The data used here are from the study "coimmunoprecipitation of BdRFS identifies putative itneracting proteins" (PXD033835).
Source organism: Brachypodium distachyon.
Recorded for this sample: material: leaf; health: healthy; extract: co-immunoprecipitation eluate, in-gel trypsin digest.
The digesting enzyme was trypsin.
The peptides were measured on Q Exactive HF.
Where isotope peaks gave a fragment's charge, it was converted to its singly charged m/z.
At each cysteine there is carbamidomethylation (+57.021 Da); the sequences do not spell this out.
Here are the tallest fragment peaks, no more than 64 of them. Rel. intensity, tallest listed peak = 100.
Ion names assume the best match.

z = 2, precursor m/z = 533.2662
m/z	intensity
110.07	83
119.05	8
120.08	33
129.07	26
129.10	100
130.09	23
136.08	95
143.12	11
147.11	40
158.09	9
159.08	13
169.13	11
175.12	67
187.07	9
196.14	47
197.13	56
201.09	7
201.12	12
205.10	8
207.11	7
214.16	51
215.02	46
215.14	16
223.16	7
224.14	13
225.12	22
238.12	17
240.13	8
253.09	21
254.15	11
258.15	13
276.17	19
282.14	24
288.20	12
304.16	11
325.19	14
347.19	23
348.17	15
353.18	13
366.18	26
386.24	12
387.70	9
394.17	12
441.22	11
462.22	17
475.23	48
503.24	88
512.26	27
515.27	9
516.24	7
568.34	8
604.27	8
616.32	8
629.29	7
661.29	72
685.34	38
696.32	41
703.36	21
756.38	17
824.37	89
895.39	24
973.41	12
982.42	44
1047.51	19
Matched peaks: 147.11 -> y_1, 347.19 -> y_3, 462.22 -> y_4, 696.32 -> y_6, 824.37 -> y_8, 129.10 -> y_1-18, 130.09 -> y_1-17, 258.15 -> y_2-18, 224.14 -> b_2-18, 225.12 -> b_2-17, 282.14 -> b_3-17, 353.18 -> b_4-17, 515.27 -> b_5-18, 516.24 -> b_5-17, 214.16 -> a_2, 136.08 -> imm. Y
Candidate: QIGAYADAEK
Assignment confidence: likely
Alternatives: QLGAYADAEK, long shot
Neutral mass: 1064.518 Da